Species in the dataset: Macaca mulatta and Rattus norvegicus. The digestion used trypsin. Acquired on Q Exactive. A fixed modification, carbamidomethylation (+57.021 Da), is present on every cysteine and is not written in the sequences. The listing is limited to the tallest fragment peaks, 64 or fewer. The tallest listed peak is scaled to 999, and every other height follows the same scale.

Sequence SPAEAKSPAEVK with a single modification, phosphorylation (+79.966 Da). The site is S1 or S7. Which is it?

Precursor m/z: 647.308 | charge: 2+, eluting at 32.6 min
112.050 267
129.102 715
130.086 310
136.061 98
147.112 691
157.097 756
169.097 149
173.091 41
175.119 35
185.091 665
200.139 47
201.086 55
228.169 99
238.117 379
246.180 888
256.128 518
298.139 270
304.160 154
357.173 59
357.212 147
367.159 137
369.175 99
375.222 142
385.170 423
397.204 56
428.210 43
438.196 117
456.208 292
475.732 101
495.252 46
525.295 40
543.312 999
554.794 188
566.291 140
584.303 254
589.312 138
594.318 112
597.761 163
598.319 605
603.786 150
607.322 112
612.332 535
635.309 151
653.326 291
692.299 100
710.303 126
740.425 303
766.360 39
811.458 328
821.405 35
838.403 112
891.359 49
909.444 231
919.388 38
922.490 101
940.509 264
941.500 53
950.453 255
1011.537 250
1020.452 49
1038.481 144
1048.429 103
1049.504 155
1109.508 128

b2 at 185.091, b3 at 256.128 and b4 at 385.170 can be explained by S7 but not by S1. The peptide is SPAEAKS(ph)PAEVK, with the modification on S7.

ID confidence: confident, 99%
Ions assigned: y1 (147.112); y2 (246.180); y3 (375.222); y5 (543.312); y6 (710.303); y7 (838.403); y8 (909.444); y9 (1038.481); y11^2+ (603.786); b2 (185.091); b3 (256.128); b4 (385.170); b5 (456.208); b6 (584.303); b9 (919.388); b10 (1048.429); y1-18 (129.102); y1-17 (130.086); y2-18 (228.169); y3-18 (357.212); y5-18 (525.295); y6-98 (612.332); y6-18 (692.299); y7-98 (740.425); y8-98 (811.458); y9-98 (940.509); y10-98 (1011.537); b3-18 (238.117); b4-18 (367.159); b5-18 (438.196); b6-18 (566.291); b7-98 (653.326); b9-98 (821.405); b10-98 (950.453); b10-98^2+ (475.732); a2 (157.097); a4 (357.173); a5 (428.210); prec-98^2+ (598.319); internal-PA (169.097); internal-AE-28 (173.091); internal-AK (200.139); internal-AE (201.086); internal-PAE (298.139); internal-PAEA (369.175); internal-PAEV (397.204)